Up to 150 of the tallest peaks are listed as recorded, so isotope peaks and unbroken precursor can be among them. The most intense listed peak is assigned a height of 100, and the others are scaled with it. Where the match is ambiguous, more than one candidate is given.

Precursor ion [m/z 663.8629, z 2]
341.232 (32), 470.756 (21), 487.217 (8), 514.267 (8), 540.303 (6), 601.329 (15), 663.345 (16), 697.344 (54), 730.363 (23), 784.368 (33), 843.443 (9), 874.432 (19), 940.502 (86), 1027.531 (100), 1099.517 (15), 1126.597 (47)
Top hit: VTVSPIELEDPK
Certainty: 99%
Modified residues: none | Calculated monoisotopic mass: 1325.7078 Da
Fragment matches: {"1027.531": "y9", "940.502": "y8", "697.344": "internal PIELED", "1126.597": "y10", "730.363": "y6", "470.756": "y8^2", "601.329": "y5", "843.443": "y7", "514.267": "y9^2"}

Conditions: Derived from Arabidopsis thaliana. Recorded for this sample: strain: Col-0; time: 2.5 weeks growth; medium: soil, 16 hour photoperiod. The sample was digested using trypsin. The instrument was Q Exactive.